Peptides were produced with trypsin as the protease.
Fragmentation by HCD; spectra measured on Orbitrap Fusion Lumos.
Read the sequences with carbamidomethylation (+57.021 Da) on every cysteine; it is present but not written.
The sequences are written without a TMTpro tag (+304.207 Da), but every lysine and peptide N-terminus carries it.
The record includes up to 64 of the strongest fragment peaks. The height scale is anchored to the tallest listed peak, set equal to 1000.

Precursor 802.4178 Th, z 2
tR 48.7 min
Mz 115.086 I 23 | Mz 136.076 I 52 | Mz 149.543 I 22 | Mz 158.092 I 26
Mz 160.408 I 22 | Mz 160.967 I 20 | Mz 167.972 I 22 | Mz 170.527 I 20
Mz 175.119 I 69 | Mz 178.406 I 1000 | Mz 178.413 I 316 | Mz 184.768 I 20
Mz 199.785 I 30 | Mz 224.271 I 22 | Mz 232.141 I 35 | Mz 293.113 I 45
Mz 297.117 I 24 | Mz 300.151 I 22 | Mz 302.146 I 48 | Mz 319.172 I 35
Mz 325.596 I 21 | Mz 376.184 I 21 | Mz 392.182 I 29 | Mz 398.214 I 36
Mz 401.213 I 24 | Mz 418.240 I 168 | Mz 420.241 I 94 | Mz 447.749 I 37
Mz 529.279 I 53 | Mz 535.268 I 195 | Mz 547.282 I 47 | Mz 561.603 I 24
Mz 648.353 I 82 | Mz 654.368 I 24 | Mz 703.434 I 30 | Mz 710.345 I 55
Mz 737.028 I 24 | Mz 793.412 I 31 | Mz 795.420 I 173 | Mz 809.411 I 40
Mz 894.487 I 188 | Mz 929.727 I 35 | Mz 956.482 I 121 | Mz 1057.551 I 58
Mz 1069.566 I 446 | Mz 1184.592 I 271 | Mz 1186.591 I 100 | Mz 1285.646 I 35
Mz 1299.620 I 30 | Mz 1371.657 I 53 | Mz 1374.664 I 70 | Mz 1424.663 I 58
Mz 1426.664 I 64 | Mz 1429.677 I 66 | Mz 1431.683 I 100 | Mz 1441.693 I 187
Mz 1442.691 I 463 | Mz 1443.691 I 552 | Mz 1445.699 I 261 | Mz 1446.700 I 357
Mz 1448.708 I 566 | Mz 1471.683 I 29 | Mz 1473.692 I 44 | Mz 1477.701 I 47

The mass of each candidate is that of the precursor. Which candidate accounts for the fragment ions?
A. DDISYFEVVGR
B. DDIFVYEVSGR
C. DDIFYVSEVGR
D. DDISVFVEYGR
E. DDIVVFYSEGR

B. Matched b and y ions: 8 for A, 17 for B, 12 for C, 8 for D and 8 for E.

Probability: 99%
Peak labels: 175.119 y1; 232.141 y2; 319.172 y3; 418.240 y4; 547.282 y5; 710.345 y6; 809.411 y7; 956.482 y8; 1069.566 y9; 1184.592 y10; 420.241 b1; 535.268 b2; 648.353 b3; 795.420 b4; 894.487 b5; 1057.551 b6; 1186.591 b7; 158.092 y1-NH3; 302.146 y3-NH3; 401.213 y4-NH3; 793.412 precursor-H2O(2+); 376.184 int. DIF; 392.182 int. VYE; 136.076 imm. Y